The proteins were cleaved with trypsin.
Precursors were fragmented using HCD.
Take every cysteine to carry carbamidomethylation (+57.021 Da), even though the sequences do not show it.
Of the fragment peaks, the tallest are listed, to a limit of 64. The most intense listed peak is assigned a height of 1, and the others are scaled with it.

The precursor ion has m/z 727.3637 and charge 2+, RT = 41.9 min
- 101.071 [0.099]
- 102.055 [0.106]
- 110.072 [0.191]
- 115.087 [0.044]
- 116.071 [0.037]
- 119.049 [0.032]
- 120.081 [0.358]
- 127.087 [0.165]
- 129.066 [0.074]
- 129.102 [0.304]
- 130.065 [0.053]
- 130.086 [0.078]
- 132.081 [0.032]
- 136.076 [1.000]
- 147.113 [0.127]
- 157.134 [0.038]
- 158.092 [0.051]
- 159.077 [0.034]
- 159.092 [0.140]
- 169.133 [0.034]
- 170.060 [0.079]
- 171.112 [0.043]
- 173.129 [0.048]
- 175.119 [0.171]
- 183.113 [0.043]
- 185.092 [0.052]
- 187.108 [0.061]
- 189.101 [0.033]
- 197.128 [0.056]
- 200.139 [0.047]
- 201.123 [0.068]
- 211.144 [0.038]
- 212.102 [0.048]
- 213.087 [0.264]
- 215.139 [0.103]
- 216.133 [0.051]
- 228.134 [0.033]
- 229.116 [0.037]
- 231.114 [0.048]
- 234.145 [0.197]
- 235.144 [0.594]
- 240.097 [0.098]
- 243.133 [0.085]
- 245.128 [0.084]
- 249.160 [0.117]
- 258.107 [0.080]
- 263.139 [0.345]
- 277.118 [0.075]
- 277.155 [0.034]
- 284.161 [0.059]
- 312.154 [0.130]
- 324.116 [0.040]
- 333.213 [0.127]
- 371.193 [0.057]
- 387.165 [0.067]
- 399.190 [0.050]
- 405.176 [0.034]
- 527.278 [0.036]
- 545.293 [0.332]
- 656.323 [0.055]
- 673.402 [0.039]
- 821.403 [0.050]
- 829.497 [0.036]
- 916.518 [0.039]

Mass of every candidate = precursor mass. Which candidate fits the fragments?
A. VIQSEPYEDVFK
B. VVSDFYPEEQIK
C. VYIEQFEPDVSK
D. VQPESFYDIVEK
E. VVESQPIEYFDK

Answer: C

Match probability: 0.99
Peaks accounted for: 136.076 [imm(Y)], 235.144 [a2], 120.081 [imm(F)], 263.139 [b2], 545.293 [y5], 129.102 [y1-H2O], 213.087 [int(PD)], 234.145 [y2], 312.154 [int(PDV)], 147.113 [y1], 333.213 [y3], 249.160 [int(YI-CO)], 102.055 [imm(E)], 215.139 [int(IE-CO)], 101.071 [imm(Q)], 240.097 [int(EQ-H2O)], 243.133 [int(IE)], 245.128 [b2-H2O], 258.107 [int(EQ)], 130.086 [y1-NH3], 277.118 [int(FE)], 387.165 [int(EQF-H2O)], 187.108 [int(VS)], 371.193 [int(IEQ)], 656.323 [y6-H2O], 185.092 [int(PD-CO)], 216.133 [y2-H2O], 399.190 [int(PDVS)], 821.403 [y7], 527.278 [y5-H2O], 405.176 [int(EQF)], 277.155 [int(YI)]